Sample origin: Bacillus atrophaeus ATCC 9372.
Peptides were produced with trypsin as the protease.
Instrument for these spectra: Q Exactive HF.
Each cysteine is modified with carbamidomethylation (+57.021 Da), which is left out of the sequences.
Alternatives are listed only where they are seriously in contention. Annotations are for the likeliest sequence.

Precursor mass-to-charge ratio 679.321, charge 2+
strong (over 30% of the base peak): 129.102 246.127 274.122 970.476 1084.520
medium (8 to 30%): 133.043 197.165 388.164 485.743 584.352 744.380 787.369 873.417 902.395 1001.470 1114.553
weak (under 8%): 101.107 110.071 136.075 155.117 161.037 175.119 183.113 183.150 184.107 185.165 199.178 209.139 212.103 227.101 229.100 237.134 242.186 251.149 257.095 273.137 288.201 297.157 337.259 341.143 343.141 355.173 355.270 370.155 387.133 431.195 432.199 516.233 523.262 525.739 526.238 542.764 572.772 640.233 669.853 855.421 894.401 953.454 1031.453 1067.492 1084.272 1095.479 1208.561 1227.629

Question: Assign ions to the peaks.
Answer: 175.119 [y1], 288.201 [y2], 584.352 [y5], 744.380 [y6], 873.417 [y7], 970.476 [y8], 485.743 [y8^2], 1084.520 [y9], 542.764 [y9^2], 274.122 [b2], 388.164 [b3], 855.421 [y7-H2O], 953.454 [y8-NH3], 1067.492 [y9-NH3], 370.155 [b3-H2O], 133.043 [a1], 246.127 [a2], 184.107 [int(NP-CO)], 212.103 [int(NP)], 227.101 [int(PE)], 297.157 [int(PAQ)], 341.143 [int(NPE)], 387.133 [int(PEC)]

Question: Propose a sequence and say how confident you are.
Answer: CINPECPAQIR
Est. probability: 0.99
Runners-up: nothing close
Another precursor seems to contribute: KIIVDTYGGYAR (2+), giving 242.186 [b2], 355.270 [b3], 523.262 [y5], 787.369 [y7], 902.395 [y8], 1001.470 [y9], 1114.553 [y10], 1227.629 [y11]